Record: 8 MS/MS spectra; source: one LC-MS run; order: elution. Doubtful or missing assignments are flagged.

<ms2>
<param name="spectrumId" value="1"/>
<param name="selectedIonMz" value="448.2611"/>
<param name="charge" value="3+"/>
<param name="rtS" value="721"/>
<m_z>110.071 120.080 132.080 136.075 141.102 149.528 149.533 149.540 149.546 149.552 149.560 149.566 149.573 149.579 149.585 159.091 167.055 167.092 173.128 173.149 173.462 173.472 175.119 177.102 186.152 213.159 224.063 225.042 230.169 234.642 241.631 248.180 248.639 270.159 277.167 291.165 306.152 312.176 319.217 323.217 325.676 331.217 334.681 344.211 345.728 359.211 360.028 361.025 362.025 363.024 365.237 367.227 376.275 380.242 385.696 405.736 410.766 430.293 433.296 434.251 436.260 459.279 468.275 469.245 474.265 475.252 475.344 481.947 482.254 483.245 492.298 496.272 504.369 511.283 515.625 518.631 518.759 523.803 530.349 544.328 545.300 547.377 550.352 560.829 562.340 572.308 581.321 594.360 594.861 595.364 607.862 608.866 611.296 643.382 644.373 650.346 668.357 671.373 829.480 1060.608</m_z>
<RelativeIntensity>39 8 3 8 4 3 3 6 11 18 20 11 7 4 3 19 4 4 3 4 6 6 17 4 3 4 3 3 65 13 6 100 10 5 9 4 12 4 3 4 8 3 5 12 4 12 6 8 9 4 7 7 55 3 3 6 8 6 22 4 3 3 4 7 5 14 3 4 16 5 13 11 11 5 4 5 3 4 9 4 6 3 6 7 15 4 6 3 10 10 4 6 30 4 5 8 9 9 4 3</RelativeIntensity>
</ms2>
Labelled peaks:
- imm H, 110.071
- whole tag, 230.169
- b_2^2, 241.631
- b_3^2, 291.165
- b_4-18^2, 325.676
- b_4^2, 334.681
- b_1, 367.227
- y_1, 376.275
- y_2, 433.296
- b_7-18^2, 475.252
- b_2, 482.254
- y_3-18, 544.328
- y_3, 562.340
- b_3, 581.321
- b_4-18, 650.346
- b_4, 668.357
First choice: [+229.1629]-HDVSLEGK[+229.1629] (high, 99%)

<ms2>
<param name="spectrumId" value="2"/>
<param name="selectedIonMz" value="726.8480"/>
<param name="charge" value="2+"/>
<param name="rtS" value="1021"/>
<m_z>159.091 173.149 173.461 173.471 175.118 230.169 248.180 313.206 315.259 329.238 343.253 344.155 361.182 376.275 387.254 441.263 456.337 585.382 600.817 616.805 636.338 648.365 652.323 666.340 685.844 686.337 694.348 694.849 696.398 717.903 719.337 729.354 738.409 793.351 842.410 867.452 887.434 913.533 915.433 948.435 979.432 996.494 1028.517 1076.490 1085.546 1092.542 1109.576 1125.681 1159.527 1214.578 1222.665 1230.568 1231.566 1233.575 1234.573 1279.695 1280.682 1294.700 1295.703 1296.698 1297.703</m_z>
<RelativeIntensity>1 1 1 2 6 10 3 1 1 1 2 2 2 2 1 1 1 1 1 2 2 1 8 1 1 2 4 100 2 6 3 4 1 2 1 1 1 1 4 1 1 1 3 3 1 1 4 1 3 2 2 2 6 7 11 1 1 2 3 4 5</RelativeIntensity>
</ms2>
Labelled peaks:
- imm W, 159.091
- y_1, 175.118
- whole tag, 230.169
- y_3-17, 344.155
- y_3, 361.182
- b_2-64, 441.263
- parent-64^2, 694.849
- b_4-64, 729.354
- b_4, 793.351
- b_5-64, 915.433
- y_7, 948.435
- b_5, 979.432
- b_6-64, 1028.517
- y_8, 1076.490
- b_8-64, 1214.578
First choice: [+229.1629]-M[+15.9949]QC[+57.0215]QWLGER (fairly high, 90%)

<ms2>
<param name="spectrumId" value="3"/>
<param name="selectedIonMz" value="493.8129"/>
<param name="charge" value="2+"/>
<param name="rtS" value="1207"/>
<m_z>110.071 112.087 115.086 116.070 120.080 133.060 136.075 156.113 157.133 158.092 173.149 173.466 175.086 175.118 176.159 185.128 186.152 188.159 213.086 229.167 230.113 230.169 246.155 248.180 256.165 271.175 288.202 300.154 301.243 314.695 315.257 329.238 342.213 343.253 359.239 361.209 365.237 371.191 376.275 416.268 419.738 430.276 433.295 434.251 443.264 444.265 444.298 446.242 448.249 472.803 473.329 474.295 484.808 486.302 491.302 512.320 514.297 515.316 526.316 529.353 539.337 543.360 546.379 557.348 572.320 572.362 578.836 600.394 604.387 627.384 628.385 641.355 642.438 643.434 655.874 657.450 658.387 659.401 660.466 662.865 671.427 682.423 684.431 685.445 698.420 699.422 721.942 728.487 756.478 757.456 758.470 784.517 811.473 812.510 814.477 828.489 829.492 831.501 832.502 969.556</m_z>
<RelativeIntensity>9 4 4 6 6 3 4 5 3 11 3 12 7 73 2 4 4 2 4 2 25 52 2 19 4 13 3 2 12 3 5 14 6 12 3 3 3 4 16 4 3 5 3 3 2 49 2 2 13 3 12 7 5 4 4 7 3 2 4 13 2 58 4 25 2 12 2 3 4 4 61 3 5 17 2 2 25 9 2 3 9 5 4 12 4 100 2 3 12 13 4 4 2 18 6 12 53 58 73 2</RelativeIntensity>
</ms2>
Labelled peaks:
- imm R-17, 112.087
- internal IA-28, 157.133
- y_1-17, 158.092
- y_1, 175.118
- internal IA, 185.128
- whole tag, 230.169
- internal IAA, 256.165
- y_2-17, 271.175
- y_2, 288.202
- internal DIA, 300.154
- a_1, 301.243
- b_1, 329.238
- y_3-17, 342.213
- y_3, 359.239
- internal DIAA, 371.191
- a_2, 416.268
- y_4, 430.276
- b_2, 444.265
- parent-18^2, 484.808
- a_3, 529.353
- b_3-18, 539.337
- y_5, 543.360
- b_3, 557.348
- a_4, 600.394
- b_4, 628.385
- y_6-17, 641.355
- y_6, 658.387
- a_5, 671.427
- b_5, 699.422
- b_6, 812.510
First choice: [+229.1629]-VDIAALR (low, 50%); [+229.1629]-VDIAAIR (low, 50%)

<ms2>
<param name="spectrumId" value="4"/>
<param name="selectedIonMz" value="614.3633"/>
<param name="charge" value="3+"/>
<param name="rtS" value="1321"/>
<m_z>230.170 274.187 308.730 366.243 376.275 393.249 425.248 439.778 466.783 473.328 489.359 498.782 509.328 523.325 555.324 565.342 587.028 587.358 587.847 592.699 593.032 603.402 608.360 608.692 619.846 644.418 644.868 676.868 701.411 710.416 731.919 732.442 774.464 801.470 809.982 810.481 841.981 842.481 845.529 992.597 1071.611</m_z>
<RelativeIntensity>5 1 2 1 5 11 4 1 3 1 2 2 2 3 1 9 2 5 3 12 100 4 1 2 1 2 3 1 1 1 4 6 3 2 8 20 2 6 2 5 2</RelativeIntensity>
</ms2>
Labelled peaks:
- whole tag, 230.170
- y_1, 376.275
- b_3^2, 425.248
- y_2, 489.359
- b_4^2, 498.782
- b_5^2, 555.324
- parent-64^3, 593.032
- y_3, 603.402
- parent-18^3, 608.360
- parent-17^3, 608.692
- b_6^2, 619.846
- b_7^2, 676.868
- y_4, 732.442
- y_5, 845.529
- y_6, 992.597
First choice: [+229.1629]-M[+15.9949]K[+229.1629]DFIENLK[+229.1629] (fairly high, 90%)

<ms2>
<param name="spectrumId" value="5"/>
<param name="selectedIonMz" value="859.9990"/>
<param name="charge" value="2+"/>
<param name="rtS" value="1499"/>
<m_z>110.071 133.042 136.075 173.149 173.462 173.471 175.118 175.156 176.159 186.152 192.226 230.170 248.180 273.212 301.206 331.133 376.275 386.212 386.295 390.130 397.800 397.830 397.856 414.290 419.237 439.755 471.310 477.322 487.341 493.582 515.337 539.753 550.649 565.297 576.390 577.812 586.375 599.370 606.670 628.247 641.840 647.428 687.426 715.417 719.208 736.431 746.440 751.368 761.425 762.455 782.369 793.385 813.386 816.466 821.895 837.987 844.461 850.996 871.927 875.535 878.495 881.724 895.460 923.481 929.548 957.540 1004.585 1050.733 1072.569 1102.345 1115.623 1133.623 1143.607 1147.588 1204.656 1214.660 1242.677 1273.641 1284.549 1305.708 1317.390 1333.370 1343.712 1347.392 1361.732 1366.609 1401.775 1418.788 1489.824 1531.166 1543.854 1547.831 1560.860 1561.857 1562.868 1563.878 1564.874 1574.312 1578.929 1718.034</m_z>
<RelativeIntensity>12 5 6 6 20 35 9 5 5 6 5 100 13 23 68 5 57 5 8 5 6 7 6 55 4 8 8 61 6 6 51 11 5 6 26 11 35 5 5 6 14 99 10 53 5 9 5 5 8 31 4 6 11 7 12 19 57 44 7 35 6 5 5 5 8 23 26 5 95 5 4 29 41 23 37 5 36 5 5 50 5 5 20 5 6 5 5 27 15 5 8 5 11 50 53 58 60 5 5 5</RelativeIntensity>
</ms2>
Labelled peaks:
- whole tag, 230.170
- a_1, 273.212
- b_1, 301.206
- y_1, 376.275
- a_2, 386.295
- b_2, 414.290
- y_2, 477.322
- a_3, 487.341
- b_3, 515.337
- y_3, 576.390
- b_4, 586.375
- y_4, 647.428
- a_5, 687.426
- b_5, 715.417
- y_5, 762.455
- a_6, 816.466
- b_6, 844.461
- parent-18^2, 850.996
- y_6, 875.535
- a_7, 929.548
- b_7, 957.540
- y_7, 1004.585
- b_8, 1072.569
- y_8, 1133.623
- b_9, 1143.607
- y_9, 1204.656
- b_10, 1242.677
- y_10, 1305.708
- b_11, 1343.712
- y_11-17, 1401.775
- y_11, 1418.788
First choice: [+229.1629]-ALTAEELDAVTK[+229.1629] (high, 99%)

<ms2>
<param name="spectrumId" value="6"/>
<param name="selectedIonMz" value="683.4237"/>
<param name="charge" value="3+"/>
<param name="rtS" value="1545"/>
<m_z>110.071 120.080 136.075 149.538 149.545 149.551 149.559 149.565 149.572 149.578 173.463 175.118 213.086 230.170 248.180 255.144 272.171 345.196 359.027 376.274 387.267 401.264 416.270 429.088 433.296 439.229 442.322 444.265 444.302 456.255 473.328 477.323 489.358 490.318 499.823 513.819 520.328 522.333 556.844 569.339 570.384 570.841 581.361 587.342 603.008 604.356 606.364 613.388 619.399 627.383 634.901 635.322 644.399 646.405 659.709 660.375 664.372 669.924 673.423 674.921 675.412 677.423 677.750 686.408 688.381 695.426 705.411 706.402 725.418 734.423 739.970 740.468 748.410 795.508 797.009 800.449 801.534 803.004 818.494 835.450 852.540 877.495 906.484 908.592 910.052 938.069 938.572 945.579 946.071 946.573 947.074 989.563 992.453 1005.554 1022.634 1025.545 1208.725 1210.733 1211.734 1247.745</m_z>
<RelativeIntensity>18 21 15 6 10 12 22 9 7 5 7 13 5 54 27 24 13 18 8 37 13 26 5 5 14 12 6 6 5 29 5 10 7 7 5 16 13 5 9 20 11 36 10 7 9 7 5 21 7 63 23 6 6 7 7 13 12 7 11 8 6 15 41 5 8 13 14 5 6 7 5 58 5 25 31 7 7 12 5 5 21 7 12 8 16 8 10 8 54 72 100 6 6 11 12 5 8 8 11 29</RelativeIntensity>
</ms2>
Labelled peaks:
- y_1, 175.118
- whole tag, 230.170
- y_2-17, 255.144
- y_2, 272.171
- b_1, 345.196
- b_3^2, 401.264
- a_2, 416.270
- y_4-17, 439.229
- b_2, 444.265
- y_4, 456.255
- b_5^2, 513.819
- y_5, 569.339
- b_6^2, 570.841
- b_7^2, 627.383
- b_8-18^2, 674.921
- b_8-17^2, 675.412
- parent-18^3, 677.423
- parent-17^3, 677.750
- b_9^2, 740.468
- y_7, 795.508
- b_10^2, 797.009
- y_12^2, 803.004
- y_13^2, 852.540
- y_8, 908.592
- y_9, 1022.634
- y_11, 1247.745
First choice: [+229.1629]-DVK[+229.1629]PQNLLLLPSPR (high, 99%)

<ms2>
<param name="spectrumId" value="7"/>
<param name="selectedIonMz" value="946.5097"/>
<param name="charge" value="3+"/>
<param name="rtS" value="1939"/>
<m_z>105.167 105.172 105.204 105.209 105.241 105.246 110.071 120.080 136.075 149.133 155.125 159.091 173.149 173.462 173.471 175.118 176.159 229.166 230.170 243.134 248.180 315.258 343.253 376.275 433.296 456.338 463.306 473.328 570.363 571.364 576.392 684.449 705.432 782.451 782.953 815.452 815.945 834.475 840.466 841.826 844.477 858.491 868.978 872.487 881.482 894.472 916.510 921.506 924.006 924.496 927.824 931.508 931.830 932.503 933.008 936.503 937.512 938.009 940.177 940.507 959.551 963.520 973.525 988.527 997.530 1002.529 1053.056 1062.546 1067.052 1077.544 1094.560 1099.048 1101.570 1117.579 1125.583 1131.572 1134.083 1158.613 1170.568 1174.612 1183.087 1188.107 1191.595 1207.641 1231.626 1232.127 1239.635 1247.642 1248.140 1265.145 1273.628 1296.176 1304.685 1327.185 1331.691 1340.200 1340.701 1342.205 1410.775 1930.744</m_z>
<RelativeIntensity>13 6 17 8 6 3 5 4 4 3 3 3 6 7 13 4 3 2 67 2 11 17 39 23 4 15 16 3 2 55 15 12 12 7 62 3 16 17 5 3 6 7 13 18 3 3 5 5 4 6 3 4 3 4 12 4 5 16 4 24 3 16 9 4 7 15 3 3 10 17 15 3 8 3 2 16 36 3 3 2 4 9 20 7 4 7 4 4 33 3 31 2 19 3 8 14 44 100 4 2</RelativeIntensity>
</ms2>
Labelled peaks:
- whole tag, 230.170
- internal EL, 243.134
- a_1, 315.258
- b_1, 343.253
- y_1, 376.275
- b_2, 456.338
- y_2, 463.306
- b_3, 571.364
- y_3, 576.392
- b_4, 684.449
- y_4, 705.432
- y_9^2, 782.953
- b_10^2, 815.945
- y_5, 834.475
- y_10^2, 840.466
- b_5, 844.477
- y_11^2, 868.978
- b_11^2, 872.487
- y_12-18^2, 924.006
- y_12-17^2, 924.496
- y_12^2, 933.008
- b_12^2, 938.009
- parent-18^3, 940.507
- y_6, 963.520
- b_6, 973.525
- y_13-18^2, 988.527
- y_13^2, 997.530
- b_13^2, 1002.529
- b_14^2, 1067.052
- y_14^2, 1077.544
- y_7, 1094.560
- b_7, 1101.570
- b_15^2, 1131.572
- y_15^2, 1134.083
- y_16-17^2, 1183.087
- b_16^2, 1188.107
- y_16^2, 1191.595
- y_8, 1207.641
- b_17^2, 1231.626
- b_17^2 iso1, 1232.127
- y_17-17^2, 1239.635
- y_17^2, 1248.140
- b_9, 1273.628
First choice: [+229.1629]-IIDIC[+57.0215]EQGDK[+229.1629]LMEEELSK[+229.1629] (high, 99%)

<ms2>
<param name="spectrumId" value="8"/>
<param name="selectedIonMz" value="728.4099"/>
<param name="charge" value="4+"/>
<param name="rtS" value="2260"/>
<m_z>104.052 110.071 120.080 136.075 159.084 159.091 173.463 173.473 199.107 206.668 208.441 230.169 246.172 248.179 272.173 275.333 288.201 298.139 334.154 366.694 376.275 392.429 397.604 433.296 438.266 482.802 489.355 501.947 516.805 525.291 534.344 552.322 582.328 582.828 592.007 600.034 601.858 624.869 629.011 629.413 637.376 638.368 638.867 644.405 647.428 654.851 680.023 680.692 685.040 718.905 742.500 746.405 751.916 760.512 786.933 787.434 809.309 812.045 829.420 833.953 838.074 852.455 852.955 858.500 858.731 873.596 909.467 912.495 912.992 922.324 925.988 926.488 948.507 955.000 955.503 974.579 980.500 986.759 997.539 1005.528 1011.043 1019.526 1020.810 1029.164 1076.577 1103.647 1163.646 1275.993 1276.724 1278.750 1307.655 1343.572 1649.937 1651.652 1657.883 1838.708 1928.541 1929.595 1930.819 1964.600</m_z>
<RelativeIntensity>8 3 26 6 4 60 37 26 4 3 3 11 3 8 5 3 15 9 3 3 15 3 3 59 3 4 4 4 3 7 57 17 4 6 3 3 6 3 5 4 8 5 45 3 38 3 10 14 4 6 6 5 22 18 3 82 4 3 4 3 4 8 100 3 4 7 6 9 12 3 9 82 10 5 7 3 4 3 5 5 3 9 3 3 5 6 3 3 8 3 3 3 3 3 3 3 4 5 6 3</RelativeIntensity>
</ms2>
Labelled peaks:
- imm M, 104.052
- imm F, 120.080
- imm W, 159.091
- whole tag, 230.169
- internal PEA, 298.139
- internal FW, 334.154
- y_1, 376.275
- y_2, 433.296
- b_6^2, 516.805
- y_3, 534.344
- b_7^2, 582.328
- y_4-18, 629.413
- b_8^2, 638.867
- y_4, 647.428
- y_5-18, 742.500
- b_10^2, 751.916
- y_5, 760.512
- b_11^2, 787.434
- b_12^2, 852.955
- y_6, 873.596
- b_13^2, 926.488
- b_14^2, 1019.526
- b_7, 1163.646
- b_8, 1276.724
First choice: [+229.1629]-GK[+229.1629]TGTEMLPEAMFWLLLTGK[+229.1629] (fairly high, 90%)

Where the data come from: The specimen is from Thermochaetoides thermophila. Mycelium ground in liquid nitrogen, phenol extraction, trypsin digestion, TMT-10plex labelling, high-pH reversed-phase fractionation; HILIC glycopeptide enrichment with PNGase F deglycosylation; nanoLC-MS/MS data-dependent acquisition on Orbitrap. The sample: strain: CGMCC 3.17990; material: mycelium; medium: CCM medium; time: 3 days growth; temperature: 30, 50 and 55 °C mixed in one TMT set; fraction: 10. The digesting enzyme was trypsin. Fragmentation: HCD; instrument: Q Exactive Plus.